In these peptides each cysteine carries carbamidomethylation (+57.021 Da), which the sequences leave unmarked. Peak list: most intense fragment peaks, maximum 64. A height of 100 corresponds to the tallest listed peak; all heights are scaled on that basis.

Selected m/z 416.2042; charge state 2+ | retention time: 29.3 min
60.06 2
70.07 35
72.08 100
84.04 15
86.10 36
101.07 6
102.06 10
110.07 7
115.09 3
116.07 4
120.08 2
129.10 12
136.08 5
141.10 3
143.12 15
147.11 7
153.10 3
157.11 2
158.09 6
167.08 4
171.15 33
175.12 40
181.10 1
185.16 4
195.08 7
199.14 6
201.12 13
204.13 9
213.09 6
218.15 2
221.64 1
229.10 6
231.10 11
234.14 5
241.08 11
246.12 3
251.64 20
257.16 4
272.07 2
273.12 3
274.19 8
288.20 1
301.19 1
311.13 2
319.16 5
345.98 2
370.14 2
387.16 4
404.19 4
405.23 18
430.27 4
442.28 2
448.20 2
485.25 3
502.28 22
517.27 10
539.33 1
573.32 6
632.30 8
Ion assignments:
70.07 imm. P
72.08 imm. V
84.04 imm. E-H2O
102.06 a1
157.11 y1-H2O
158.09 y1-NH3
175.12 y1
229.10 internal PM
231.10 a2
241.08 b2-H2O
251.64 y4²⁺
257.16 y2-NH3
274.19 y2
405.23 y3
485.25 y4-NH3
502.28 y4
573.32 y5
ID: EEAPMVR (prob. 99%)
Mods: none; Chemical formula: C34H58N10O12S; Precursor error: -2.2 ppm; Explained intensity: 56%; Species: Saccharomyces cerevisiae

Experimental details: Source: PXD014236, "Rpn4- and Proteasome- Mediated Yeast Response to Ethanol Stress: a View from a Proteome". The sample originates from Saccharomyces cerevisiae. Experimental condition: medium: YPD. Digestion of the proteins employed trypsin. Spectra were acquired on Q Exactive HF.